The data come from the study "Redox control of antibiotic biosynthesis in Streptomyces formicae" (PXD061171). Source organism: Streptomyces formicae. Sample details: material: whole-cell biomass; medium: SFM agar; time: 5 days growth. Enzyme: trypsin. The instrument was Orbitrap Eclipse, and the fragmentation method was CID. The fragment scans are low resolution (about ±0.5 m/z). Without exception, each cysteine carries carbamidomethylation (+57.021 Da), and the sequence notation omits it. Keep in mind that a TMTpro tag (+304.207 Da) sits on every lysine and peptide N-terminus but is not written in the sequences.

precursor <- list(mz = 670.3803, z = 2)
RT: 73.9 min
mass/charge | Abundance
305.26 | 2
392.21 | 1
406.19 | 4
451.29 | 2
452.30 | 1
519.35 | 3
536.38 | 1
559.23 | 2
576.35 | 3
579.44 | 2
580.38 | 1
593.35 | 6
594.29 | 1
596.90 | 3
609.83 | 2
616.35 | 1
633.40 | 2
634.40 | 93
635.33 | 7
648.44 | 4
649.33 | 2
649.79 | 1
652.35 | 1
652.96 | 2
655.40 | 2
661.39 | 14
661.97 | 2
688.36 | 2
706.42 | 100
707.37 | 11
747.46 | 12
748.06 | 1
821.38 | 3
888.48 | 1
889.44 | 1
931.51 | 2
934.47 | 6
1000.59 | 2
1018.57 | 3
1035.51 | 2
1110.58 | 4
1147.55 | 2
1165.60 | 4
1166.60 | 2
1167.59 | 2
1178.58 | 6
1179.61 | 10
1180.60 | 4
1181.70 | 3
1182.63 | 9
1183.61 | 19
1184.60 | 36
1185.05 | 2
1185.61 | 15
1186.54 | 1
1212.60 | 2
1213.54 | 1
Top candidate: TLDLPSSFR [confident]
Formula: C54[13C]7H99N13[15N]2O18
Precursor error: -0.6 ppm
Matched intensity: 63%
Backbone bonds with an ion: 7 of 8
Protein: BPP domain-containing protein (KY5_6574, A0A291QJ39)
Protein positions: 231-239
Neutral mass: 1338.746 Da
Stretches of unproven order: P5-S6
What each peak is: 406.19 [b1], 519.35 [b2], 576.35 [y5-NH3], 593.35 [y5], 594.29 [y5 M+1], 634.40 [b3], 635.33 [b3 M+1], 661.39 [precursor-H2O^2], 706.42 [y6], 707.37 [y6 M+1], 747.46 [b4], 821.38 [y7], 931.51 [b6], 934.47 [y8], 1000.59 [b7-H2O], 1018.57 [b7], 1165.60 [b8], 1166.60 [b8 M+1]